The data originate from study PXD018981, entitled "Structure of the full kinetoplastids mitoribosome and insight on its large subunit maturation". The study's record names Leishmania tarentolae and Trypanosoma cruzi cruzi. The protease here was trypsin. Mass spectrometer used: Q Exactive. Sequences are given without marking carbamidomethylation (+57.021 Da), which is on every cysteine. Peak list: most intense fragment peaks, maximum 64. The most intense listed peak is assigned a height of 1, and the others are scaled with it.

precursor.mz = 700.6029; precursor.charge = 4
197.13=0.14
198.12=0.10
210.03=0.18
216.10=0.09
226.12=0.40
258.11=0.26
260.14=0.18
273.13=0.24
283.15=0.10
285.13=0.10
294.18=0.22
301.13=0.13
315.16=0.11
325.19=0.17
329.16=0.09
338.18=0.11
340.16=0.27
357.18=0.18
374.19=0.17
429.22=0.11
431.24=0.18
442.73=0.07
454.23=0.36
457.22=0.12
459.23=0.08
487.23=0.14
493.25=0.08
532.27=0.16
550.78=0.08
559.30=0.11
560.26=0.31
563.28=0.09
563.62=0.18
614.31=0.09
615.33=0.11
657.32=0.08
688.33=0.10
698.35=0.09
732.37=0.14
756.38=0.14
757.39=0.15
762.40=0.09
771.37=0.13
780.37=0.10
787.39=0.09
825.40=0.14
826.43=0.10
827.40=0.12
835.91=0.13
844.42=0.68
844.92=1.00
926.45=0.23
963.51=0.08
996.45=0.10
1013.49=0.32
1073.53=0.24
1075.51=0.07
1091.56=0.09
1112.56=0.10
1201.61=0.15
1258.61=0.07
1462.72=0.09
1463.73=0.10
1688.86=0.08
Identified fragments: b2 (260.14) | y2 (294.18) | int. PVQ (325.19) | b5^2 (329.16) | int. PQN (340.16) | int. VQE (357.18) | b3 (374.19) | int. KNW (429.22) | y3 (431.24) | b7^2 (442.73) | int. PVQE (454.23) | int. PQNF (487.23) | a4 (532.27) | y4 (559.30) | b4 (560.26) | y13^3 (563.28) | y13^3+i (563.62) | int. PQNFK (615.33) | b5 (657.32) | b6 (756.38) | int. PQNFKF (762.40) | y12-NH3^2 (787.39) | y6 (825.40) | y13-NH3^2 (835.91) | y13^2 (844.42) | y13^2+i (844.92) | y7 (926.45) | b8-NH3 (996.45) | b8 (1013.49) | y8 (1073.53) | b9 (1112.56) | y9 (1201.61) | y11 (1462.72) | y11+i (1463.73)
Interpretation: MKNWPVQEVPQNFKFTHEQHFK (very high, 99%)
Formula: C130H187N35O33S
Theoretical neutral mass: 2798.3751 Da
Precursor error: +2.6 ppm
Bond coverage: 16 of 21
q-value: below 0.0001
Protein match: Uncharacterized protein (LtaPh_3001100, A0A640KMV1)
Location: 26-47
Taxon: Leishmania tarentolae
Neutral mass: 2798.382 Da
Order taken from the database: M1-K2, P10-Q11, N12-F13, H17-E18, F21-K22